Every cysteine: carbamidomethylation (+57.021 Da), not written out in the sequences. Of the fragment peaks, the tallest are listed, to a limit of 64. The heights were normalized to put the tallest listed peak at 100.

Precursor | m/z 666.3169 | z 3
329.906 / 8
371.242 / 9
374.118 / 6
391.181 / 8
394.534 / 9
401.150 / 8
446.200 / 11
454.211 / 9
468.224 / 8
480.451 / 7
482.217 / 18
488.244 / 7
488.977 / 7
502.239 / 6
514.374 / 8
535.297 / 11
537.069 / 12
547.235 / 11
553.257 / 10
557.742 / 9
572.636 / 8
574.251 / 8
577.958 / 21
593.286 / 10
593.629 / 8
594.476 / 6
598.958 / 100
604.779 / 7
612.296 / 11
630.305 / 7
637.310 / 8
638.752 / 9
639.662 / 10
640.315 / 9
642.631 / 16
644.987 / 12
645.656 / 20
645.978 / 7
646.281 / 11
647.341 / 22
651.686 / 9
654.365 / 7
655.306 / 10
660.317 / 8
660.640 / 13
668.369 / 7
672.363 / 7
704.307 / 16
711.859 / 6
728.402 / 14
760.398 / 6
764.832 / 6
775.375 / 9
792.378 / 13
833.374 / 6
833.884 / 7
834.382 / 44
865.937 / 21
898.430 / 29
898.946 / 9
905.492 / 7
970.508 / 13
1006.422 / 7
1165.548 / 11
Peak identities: y4 = 535.297 | y6 +QE = 792.378 | y7 +L = 905.492 | y9 +ME = 1165.548 | y10(2+) +K = 647.341 | y11(2+) +E = 711.859 | y13(2+) +DE = 833.884 | y14(3+) +K = 598.958 | b4 = 446.200 | b8(2+) = 482.217 | y6-NH3 = 775.375 | prec-CH4SO(3+) = 644.987 | prec-H2O(3+) = 660.317 | prec-NH3(3+) = 660.640
Call: AMKDEEKMELQEM(+15.99)QLK - 50%; AMKDEEKMEIQEM(+15.99)QLK - 50%
These differ only by I and L, which have the same mass.

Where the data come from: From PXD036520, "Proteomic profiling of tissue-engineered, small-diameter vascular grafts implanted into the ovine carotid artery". Sample origin: Ovis aries. Proteolysis: trypsin. The measurements were made on timsTOF Pro.